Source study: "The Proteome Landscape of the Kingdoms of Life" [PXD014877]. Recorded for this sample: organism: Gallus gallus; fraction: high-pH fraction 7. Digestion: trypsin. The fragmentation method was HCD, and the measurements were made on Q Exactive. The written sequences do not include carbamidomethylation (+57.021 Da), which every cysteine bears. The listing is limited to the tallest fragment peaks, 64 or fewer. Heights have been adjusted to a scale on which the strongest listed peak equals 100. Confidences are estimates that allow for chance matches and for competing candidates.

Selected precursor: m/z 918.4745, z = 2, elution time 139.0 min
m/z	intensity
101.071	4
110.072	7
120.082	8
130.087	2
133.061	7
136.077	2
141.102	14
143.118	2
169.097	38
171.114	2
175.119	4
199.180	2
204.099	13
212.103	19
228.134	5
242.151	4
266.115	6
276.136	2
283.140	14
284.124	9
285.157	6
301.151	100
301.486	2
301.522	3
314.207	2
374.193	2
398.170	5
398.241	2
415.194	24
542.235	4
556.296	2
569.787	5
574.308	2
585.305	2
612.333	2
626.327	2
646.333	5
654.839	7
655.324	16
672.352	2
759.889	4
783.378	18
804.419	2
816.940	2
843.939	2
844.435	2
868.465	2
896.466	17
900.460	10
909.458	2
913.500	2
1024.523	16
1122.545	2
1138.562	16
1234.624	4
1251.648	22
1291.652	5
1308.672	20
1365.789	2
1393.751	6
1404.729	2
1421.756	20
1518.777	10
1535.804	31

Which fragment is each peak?
133.06 -> y1 +N | 204.10 -> y2 +A | 301.15 -> y3 +P | 415.19 -> y4 +N | 585.31 -> y6 +GI | 276.14 -> b2 +FQ | 542.24 -> b4 +EH | 655.32 -> b5 +L | 783.38 -> b6 +Q | 896.47 -> b7 +L | 1024.52 -> b8 +Q | 1138.56 -> b9 +N | 569.79 -> b9^2 | 1251.65 -> b10 +L | 626.33 -> b10^2 | 1308.67 -> b11 +G | 654.84 -> b11^2 | 1421.76 -> b12 +I | 1535.80 -> b13 +N | 816.94 -> b14^2 +P | 283.14 -> y3-18 | 284.12 -> y3-17 | 398.17 -> y4-17 | 1234.62 -> b10-17 | 1291.65 -> b11-17 | 646.33 -> b11-17^2 | 1404.73 -> b12-17 | 1518.78 -> b13-17 | 759.89 -> b13-17^2 | 843.94 -> b15-17^2 | 868.47 -> a7 | 141.10 -> internal-PA-28 | 143.12 -> internal-LG-28 | 169.10 -> internal-PA | 171.11 -> internal-LG | 212.10 -> internal-NP | 228.13 -> internal-NL | 242.15 -> internal-LQ | 285.16 -> internal-NLG | 398.24 -> internal-NLGI | 101.07 -> Imm-Q | 110.07 -> Imm-H | 120.08 -> Imm-F | 844.44 -> b15-17^2 iso1

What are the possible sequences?
FQEHLQLQNLGINPAN
Confidence: confident

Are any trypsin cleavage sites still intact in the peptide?
None present.

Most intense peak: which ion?
m/z 301.151, ion y3, the last 3 residues (PAN), charge 1+.

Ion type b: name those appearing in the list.
b2, b4, b5, b6, b7, b8, b9, b10, b11, b12, b13 and b14.